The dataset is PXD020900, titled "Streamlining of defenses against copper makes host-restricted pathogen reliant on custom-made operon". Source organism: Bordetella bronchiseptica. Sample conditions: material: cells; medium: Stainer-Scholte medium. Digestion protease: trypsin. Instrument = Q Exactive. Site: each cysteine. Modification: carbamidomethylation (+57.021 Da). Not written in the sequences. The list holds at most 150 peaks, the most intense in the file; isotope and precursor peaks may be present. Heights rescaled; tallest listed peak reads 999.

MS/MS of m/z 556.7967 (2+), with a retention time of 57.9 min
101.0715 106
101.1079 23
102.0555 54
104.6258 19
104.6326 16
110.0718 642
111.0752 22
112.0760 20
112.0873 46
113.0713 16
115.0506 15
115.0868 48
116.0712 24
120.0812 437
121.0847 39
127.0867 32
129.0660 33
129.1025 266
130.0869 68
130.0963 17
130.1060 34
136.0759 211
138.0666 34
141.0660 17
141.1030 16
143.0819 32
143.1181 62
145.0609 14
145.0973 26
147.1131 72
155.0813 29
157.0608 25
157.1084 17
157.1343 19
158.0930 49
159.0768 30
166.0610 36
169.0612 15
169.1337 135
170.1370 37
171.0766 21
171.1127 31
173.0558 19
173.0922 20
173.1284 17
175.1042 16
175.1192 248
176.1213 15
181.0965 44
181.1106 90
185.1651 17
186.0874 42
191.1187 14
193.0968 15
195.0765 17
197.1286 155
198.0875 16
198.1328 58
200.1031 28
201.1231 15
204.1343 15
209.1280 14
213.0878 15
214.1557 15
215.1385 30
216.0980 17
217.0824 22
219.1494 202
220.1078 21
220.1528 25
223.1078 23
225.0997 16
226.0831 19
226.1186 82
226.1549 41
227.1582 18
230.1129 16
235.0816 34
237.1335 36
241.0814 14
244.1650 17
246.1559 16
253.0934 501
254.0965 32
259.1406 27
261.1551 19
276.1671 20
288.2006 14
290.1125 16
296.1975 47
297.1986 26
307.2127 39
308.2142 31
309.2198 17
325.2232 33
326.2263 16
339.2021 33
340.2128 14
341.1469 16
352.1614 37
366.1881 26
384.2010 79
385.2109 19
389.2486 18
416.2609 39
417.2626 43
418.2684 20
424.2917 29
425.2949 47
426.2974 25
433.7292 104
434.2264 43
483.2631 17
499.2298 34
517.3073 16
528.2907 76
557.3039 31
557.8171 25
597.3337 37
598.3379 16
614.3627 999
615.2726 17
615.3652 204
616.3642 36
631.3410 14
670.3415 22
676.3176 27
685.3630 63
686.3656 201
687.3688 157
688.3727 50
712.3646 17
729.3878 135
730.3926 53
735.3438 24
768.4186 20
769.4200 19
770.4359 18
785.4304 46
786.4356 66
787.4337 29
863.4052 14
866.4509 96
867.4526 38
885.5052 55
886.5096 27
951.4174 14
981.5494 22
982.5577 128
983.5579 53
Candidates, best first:
1. FVHDPQITR (confidence 99%)
Elemental formula: C50H77N15O14 | Calculated monoisotopic mass: 1111.5774 Da | Cleavages seen: 8 of 8 | Organism: Bordetella bronchiseptica | Observed mass: 1111.579 Da
Interpreted peaks: {"101.0715": "imm. Q", "110.0718": "imm. H", "111.0752": "imm. H 13C", "112.0873": "imm. R-NH3", "120.0812": "imm. F", "121.0847": "imm. F 13C", "157.1084": "y1-H2O+", "158.0930": "y1-NH3+", "175.1192": "y1+", "176.1213": "y1+ 13C", "197.1286": "int(IT-H2O)", "213.0878": "int(DP)", "215.1385": "int(IT)", "219.1494": "a2+", "220.1528": "a2+ 13C", "225.0997": "int(HD-CO)", "226.1186": "int(PQ)", "237.1335": "int(VH)", "253.0934": "int(HD)", "254.0965": "int(HD) 13C", "259.1406": "y2-NH3+", "276.1671": "y2+", "339.2021": "int(PQI)", "341.1469": "int(DPQ)", "352.1614": "int(VHD)", "366.1881": "b3-H2O+", "384.2010": "b3+", "389.2486": "y3+", "433.7292": "y7++", "434.2264": "y7++ 13C", "483.2631": "y8++", "499.2298": "b4+", "517.3073": "y4+", "597.3337": "y5-NH3+", "598.3379": "y5-NH3+ 13C", "614.3627": "y5+", "615.3652": "y5+ 13C", "616.3642": "y5+ 13C2", "712.3646": "y6-NH3+", "729.3878": "y6+", "730.3926": "y6+ 13C", "866.4509": "y7+", "867.4526": "y7+ 13C"}